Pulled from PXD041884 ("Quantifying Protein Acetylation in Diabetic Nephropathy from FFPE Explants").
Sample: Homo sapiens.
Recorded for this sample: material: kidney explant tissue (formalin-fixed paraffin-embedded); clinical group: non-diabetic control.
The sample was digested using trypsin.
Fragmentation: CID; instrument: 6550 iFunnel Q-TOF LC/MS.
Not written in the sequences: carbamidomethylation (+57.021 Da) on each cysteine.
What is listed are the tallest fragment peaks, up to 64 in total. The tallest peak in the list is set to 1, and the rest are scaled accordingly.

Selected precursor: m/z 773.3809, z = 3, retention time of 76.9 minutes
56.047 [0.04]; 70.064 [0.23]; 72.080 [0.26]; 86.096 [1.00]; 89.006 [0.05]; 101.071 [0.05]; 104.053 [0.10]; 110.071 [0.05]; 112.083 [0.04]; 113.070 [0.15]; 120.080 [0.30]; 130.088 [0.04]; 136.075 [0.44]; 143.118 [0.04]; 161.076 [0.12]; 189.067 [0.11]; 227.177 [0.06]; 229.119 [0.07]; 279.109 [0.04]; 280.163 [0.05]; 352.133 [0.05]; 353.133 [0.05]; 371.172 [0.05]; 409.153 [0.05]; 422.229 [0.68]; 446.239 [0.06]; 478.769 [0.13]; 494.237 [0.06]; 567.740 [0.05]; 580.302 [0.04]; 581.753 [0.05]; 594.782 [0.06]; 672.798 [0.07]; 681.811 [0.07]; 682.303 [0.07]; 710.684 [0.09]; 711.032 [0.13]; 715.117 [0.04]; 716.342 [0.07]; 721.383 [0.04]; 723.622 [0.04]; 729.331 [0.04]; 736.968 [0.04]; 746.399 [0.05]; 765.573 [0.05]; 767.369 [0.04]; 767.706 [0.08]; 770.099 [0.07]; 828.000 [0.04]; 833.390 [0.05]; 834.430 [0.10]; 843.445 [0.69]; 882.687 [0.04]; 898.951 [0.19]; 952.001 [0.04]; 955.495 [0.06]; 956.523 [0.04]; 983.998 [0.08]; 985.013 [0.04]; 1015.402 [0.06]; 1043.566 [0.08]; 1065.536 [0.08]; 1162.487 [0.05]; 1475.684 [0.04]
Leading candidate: GMYGIENEVFLSLPCILNAR with a sodium ion in place of a proton (+21.982 Da) (unlocalised) [0.90]
Protein: L-lactate dehydrogenase B chain (LDHB, P07195); Location: 280-299; Precursor neutral mass: 2317.121 Da
Peak identities: 70.064 (imm P) | 72.080 (imm V) | 86.096 (imm L/I) | 104.053 (imm M) | 120.080 (imm F) | 136.075 (imm Y) | 161.076 (a2) | 189.067 (b2) | 227.177 (internal IL) | 352.133 (b3) | 371.172 (internal LPC) | 409.153 (b4) | 422.229 (y7(2+)) | 478.769 (y8(2+)) | 746.399 (y6) | 767.369 (prec-H2O(3+)) | 767.706 (prec-NH3(3+)) | 834.430 (y14(2+)) | 843.445 (y7) | 898.951 (y15(2+)) | 955.495 (y16(2+)) | 956.523 (y8) | 983.998 (y17(2+)) | 1043.566 (y9) | 1065.536 (y18(2+)) | 1162.487 (b10) | 1475.684 (b13)